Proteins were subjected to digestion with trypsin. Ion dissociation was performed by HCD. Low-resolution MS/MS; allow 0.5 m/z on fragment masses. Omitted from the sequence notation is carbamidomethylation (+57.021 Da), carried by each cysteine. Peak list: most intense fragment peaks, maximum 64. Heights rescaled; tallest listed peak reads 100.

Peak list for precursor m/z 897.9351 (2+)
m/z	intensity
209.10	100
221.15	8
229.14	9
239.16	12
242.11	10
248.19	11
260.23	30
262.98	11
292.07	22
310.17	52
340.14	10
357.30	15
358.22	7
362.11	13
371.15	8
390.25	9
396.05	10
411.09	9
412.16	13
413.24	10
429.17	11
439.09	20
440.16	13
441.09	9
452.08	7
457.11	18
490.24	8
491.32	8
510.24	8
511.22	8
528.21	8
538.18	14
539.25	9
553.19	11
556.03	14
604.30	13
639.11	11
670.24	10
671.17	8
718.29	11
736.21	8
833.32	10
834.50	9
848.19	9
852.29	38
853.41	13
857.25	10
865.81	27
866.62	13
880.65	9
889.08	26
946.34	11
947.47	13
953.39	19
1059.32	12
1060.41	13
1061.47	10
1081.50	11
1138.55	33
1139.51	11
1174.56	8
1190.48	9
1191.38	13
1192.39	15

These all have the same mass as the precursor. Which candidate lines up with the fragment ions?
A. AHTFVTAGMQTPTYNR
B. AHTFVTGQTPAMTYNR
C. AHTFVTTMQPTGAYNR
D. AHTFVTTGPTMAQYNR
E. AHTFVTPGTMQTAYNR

Chosen: B (AHTFVTGQTPAMTYNR). Totals of matched b and y ions: 8 for A, 11 for B, 8 for C, 8 for D and 7 for E.

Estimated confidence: 0.99
Interpreted peaks: b2 at 209.10, b3-H2O at 292.07, b3 at 310.17, a4 at 429.17, b4-H2O at 439.09, y3 at 452.08, b4 at 457.11, a5 at 528.21, b5-H2O at 538.18, y4 at 553.19, y7 at 852.29, y7 isotope at 853.41, precursor-H2O 2+ at 889.08, y8 at 953.39, y9 at 1081.50, y10 at 1138.55, y10 isotope at 1139.51